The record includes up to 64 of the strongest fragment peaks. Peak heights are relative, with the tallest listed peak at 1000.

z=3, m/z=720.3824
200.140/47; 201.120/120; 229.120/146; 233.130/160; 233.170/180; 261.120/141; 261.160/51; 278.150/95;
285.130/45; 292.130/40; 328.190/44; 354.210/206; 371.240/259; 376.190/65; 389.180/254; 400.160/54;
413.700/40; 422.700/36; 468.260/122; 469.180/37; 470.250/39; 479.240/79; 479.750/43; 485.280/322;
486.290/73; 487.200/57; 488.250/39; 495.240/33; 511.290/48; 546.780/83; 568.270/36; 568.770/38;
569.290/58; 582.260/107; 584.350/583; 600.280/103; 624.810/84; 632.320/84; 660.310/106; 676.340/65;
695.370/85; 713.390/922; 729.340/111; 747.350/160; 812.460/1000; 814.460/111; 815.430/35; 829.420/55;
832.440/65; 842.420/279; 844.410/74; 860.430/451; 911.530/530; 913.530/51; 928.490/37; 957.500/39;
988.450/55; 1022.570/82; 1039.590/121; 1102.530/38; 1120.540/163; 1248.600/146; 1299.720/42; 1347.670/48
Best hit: FLDFHSLPYQVVEVNPVR (confidence 99%)
Calculated monoisotopic mass: 2158.1211 Da
From protein: Prostaglandin E synthase 2 (Ptges2, D4AE56)
Protein positions: 118-135
Precursor neutral mass: 2158.125 Da
Termini: one end was not made by the enzyme
Fragment annotation:
- 812.46: y7
- 713.39: y6
- 584.35: y5
- 911.53: y8
- 860.43: b7
- 485.28: y4
- 842.42: b7-H2O
- 371.24: y3
- 389.18: int(PYQ)
- 354.21: y3-NH3
- 1120.54: b9
- 747.35: b6
- 229.12: int(LD)
- 1248.60: b10
- 468.26: y4-NH3
- 1039.59: y9
- 729.34: b6-H2O
- 660.31: b5
- 695.37: y6-H2O
- 624.81: b10++
- 632.32: a5
- 1022.57: y9-NH3
- 479.24: b8++
- 376.19: b3
- 832.44: a7
- 829.42: b14-NH3++
- 400.16: int(DFH)
- 261.16: b2
- 1347.67: b11
- 511.29: y9-H2O++
- 1299.72: y11
- 292.13: int(YQ)
- 957.50: b8
- 488.25: int(PYQV)
- 1102.53: b9-H2O

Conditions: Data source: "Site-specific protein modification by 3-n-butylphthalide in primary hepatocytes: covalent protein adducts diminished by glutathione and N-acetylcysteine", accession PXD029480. Sample origin: Rattus norvegicus. Primary rat hepatocyte proteins digested and analysed by LC-MS/MS on a Q Exactive HF-X to identify 3-OH-NBP-modified Cys, Lys and Ser sites. The protease used was trypsin. The data come from Q Exactive HF-X.